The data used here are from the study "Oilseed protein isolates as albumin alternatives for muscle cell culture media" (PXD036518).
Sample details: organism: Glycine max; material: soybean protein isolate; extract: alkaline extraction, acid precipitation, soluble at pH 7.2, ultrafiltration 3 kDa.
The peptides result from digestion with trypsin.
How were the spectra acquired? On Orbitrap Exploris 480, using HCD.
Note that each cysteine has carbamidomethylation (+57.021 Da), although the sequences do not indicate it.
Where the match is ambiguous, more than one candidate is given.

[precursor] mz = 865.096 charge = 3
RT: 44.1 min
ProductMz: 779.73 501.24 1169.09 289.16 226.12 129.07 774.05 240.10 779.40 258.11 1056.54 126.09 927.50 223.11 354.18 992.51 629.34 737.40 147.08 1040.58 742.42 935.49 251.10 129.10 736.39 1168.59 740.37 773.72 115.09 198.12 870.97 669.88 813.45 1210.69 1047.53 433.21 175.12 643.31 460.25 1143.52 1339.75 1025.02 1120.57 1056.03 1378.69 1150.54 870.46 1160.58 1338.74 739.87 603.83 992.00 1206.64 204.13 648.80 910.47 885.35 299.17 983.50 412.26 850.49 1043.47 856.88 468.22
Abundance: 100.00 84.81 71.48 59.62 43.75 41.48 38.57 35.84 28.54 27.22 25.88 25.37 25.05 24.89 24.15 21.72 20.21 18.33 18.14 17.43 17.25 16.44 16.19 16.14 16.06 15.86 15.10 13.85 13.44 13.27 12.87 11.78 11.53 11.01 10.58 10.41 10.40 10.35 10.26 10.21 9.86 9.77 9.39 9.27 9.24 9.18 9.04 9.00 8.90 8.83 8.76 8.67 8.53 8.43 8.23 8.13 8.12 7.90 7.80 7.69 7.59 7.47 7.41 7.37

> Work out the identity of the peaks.
126.09 immonium K(ac)-NH3, 175.12 y1, 240.10 b2-H2O, 258.11 b2, 289.16 y2, 299.17 internal LNA, 354.18 internal QPQ, 412.26 internal IQK[+42.0106], 468.22 internal PQQN, 501.24 y4, 629.34 y5, 669.88 y11++, 742.42 y6, 779.40 y19+++, 813.45 y7, 870.46 y14++, 870.97 y14++ isotope, 910.47 y8-NH3, 927.50 y8, 983.50 y16-NH3++, 992.00 y16++, 1040.58 y9, 1047.53 y17-NH3++, 1056.03 y17++, 1168.59 y19++, 1210.69 y10, 1338.74 y11, 1339.75 y11 isotope

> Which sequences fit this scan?
EQPQQNECQIQK[+42.0106]LNALKPDNR
Match confidence: 0.90
Alternative assignments: none